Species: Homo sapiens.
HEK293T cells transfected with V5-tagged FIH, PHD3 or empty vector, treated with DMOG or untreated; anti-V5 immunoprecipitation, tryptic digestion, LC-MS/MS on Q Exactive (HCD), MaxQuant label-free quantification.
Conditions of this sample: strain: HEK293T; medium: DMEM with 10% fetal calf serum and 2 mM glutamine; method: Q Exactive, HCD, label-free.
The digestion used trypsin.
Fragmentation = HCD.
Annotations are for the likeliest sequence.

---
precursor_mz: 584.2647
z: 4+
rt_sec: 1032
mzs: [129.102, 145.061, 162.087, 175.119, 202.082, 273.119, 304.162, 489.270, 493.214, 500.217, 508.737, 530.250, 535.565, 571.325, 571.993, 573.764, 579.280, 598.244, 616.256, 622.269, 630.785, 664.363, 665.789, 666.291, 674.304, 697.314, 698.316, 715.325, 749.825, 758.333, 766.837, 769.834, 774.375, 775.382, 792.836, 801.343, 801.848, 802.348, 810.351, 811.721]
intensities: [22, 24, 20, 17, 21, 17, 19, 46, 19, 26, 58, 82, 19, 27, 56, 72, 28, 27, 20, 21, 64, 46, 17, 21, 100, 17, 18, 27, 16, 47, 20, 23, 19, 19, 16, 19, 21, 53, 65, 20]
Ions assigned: y1 at 175.12, y2 at 304.16, y4 at 489.27, y7 at 774.38, y10++ at 530.25, y11++ at 573.76, y12++ at 630.79, y13++ at 674.30, y15++ at 766.84, y16++ at 810.35, y21+++ at 698.32, b7 at 616.26, b8 at 715.33, b9 at 802.35, y12-NH3++ at 622.27, y13-NH3++ at 665.79, y15-NH3++ at 758.33, y16-H2O++ at 801.34, y16-NH3++ at 801.85, b7-H2O at 598.24, b8-H2O at 697.31, internal SG at 145.06, internal SN at 202.08, internal SGQ at 273.12, y13-NH3++ isotope at 666.29, y7 isotope at 775.38
Hits:
  GPSGTDTVSGQSNSGNNGNNGKER (confidence 0.99)
Formula: C88H144N34O41
Bond coverage: 12 of 23
Neutral mass: 2333.030 Da